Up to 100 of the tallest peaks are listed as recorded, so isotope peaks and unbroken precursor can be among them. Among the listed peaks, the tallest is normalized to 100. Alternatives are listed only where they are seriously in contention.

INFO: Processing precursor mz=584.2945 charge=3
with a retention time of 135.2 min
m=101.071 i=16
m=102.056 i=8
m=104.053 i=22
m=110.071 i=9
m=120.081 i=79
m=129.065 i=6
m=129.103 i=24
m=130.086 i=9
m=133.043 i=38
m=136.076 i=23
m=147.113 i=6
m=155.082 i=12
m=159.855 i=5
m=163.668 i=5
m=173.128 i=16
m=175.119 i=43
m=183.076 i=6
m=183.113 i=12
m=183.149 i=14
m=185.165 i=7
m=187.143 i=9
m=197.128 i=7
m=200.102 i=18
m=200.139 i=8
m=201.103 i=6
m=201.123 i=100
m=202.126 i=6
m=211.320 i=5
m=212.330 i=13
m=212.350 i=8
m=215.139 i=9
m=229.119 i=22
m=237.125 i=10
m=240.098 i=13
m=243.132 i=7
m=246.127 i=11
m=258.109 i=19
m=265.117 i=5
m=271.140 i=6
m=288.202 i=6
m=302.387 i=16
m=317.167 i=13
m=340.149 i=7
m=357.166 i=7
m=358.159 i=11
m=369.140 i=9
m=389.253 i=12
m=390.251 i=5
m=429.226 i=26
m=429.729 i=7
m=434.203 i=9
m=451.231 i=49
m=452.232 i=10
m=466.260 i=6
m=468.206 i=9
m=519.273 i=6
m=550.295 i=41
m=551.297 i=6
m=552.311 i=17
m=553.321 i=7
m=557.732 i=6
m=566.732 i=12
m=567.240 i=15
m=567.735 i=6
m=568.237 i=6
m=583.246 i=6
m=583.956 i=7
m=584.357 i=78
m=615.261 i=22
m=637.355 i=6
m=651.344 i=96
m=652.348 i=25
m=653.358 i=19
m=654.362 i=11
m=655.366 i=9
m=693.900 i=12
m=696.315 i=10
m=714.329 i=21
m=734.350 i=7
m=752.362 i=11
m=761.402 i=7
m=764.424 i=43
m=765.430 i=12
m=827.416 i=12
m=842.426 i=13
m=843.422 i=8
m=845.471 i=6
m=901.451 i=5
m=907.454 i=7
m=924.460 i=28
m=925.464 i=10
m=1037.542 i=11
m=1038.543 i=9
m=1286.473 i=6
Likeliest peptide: DLEQEVLC(+57.02)ITVFER, 0.99
Mods: carbamidomethylation on C8 | Molecular formula: C76H123N19O26S | Theoretical neutral mass: 1749.8607 Da | Bonds covered: 10 of 13 | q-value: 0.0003 | Observed mass: 1749.862 Da | Residues the ladder does not order: D1-L2, Q4-E5, F12-E13
Peak identities:
  175.119 y1
  451.231 y3
  550.295 y4
  651.344 y5
  764.424 y6
  924.460 y7
  1037.542 y8
  519.273 y8²⁺
  229.119 b2
  358.159 b3
  615.261 b5
  714.329 b6
  827.416 b7
  434.203 y3-NH3
  317.167 y5-H2O²⁺
  340.149 b3-H2O
  468.206 b4-H2O
  696.315 b6-H2O
  201.123 a2
  187.143 internal-IT-CO
  197.128 internal-IT-H2O
  215.139 internal-IT
  240.098 internal-EQ-H2O
  243.132 internal-LE
  258.109 internal-EQ
  101.071 imm(Q)
  102.056 imm(E)
  120.081 imm(F)
  133.043 imm(C(cam))
  202.126 a2 M+1
  452.232 y3 M+1
  551.297 y4 M+1
  652.348 y5 M+1
  653.358 y5 M+2
  654.362 y5 M+3
  765.430 y6 M+1
  925.464 y7 M+1
  1038.543 y8 M+1

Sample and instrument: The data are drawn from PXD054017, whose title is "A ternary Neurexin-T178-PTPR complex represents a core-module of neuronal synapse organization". Species in the dataset: Mus musculus and Rattus norvegicus. Conditions of this sample: material: brain membrane fraction; treatment: none (input membranes); method: Q Exactive HF-X, HCD top25. Cleavage enzyme: trypsin. Acquired with HCD fragmentation.